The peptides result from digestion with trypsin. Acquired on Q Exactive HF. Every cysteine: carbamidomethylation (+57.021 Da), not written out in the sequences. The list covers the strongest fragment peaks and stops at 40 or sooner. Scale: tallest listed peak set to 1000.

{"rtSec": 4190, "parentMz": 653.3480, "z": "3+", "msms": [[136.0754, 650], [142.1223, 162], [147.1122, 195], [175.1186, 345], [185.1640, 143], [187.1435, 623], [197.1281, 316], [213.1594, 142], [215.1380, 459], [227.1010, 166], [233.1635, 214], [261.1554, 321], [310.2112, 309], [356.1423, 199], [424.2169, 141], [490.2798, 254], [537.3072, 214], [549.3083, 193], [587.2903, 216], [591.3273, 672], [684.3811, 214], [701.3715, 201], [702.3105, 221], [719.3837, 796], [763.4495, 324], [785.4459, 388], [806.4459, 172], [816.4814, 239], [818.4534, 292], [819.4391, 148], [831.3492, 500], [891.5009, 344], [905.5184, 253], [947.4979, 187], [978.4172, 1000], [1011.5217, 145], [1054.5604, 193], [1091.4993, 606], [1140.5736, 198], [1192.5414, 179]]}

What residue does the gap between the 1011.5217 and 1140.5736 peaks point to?
The step is 129.0519; glutamate (E) has residue mass 129.0426 and matches it.

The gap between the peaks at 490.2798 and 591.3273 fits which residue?
Peak-to-peak difference 101.0475; matches threonine (T), residue mass 101.0477.

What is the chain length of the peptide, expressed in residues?
A total of 17 residues.

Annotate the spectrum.
719.38: y6 | 591.33: y5 | 785.45: b7 | 175.12: y1 | 818.45: y7 | 490.28: y4 | 587.29: y10(2+) | 684.38: b6 | 701.37: y6-H2O | 356.14: internal-PEE | 1140.57: b10 | 947.50: y8 | 1011.52: b9

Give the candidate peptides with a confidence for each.
LDDKIVTPEEVQTAMLR 99%

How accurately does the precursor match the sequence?
The calculated m/z is 653.3470, so the error is +1.6 ppm.